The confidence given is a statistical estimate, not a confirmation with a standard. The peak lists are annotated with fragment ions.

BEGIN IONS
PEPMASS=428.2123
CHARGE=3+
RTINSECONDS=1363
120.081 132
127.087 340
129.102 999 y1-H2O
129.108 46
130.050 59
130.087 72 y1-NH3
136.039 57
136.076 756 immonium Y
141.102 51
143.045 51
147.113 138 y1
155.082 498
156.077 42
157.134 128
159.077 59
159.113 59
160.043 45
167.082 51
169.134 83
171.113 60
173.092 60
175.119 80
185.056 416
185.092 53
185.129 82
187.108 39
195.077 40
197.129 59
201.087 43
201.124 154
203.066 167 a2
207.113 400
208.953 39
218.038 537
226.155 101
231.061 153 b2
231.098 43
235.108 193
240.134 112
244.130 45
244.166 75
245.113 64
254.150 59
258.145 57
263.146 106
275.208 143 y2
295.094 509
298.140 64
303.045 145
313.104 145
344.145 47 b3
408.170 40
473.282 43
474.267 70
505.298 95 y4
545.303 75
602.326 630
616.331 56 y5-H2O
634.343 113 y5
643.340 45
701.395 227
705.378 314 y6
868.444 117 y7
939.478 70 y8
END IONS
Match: DDLAYAETEKK
Confidence in the match: 0.99
Calculated monoisotopic mass: 1281.6089 Da; Precursor mass error: +4.8 ppm; Matched intensity: 33%; Bond coverage: 8 of 10; Taxon: Homo sapiens; Neutral mass: 1281.615 Da; Peptide ends: one end was not made by the enzyme; Stretches of unproven order: T8-E9

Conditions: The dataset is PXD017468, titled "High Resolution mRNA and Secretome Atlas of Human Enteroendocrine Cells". The sample derives from Homo sapiens. Experimental condition: material: organoid conditioned medium; treatment: forskolin; dose: 10 µM; time: 24 h secretion after 5 days differentiation; extract: 10 kDa filtrate, endogenous peptides. Digestion protease: trypsin. The peptide ions were fragmented by HCD; the mass spectrometer was Q Exactive HF.